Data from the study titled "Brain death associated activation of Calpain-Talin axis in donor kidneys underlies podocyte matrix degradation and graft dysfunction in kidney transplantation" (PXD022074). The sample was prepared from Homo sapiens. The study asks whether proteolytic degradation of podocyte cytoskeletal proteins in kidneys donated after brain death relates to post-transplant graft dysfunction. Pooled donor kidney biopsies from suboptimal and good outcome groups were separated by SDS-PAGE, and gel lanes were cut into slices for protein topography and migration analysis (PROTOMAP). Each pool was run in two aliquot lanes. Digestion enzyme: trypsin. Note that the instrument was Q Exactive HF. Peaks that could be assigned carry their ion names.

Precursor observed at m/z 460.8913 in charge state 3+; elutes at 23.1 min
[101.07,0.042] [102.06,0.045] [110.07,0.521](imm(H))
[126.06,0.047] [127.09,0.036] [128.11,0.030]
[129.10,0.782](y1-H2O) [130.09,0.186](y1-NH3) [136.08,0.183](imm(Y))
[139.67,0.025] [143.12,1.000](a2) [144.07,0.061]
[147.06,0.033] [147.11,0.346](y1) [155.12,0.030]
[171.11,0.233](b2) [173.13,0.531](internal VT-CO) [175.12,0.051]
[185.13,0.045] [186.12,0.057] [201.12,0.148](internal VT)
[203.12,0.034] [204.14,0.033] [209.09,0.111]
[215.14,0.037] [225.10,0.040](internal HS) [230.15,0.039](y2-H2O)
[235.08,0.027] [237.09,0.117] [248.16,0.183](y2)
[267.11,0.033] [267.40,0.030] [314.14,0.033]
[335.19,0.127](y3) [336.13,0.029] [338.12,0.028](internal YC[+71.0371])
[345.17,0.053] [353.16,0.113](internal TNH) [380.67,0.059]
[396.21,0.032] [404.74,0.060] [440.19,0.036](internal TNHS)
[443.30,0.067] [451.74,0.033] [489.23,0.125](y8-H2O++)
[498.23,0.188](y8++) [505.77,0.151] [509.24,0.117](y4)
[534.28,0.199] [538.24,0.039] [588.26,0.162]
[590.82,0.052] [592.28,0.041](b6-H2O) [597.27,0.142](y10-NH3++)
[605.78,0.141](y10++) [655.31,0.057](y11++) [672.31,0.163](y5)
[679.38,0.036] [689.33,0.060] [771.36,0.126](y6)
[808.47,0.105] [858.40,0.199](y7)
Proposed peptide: AVTNHSVYC[+71.0371]STK (90%)
Calculated mass: 1379.6503 Da
Cleavages seen: 10 of 11
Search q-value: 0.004
Protein: L-xylulose reductase (DCXR, Q7Z4W1)
Protein positions: 142-153
Taxon: Homo sapiens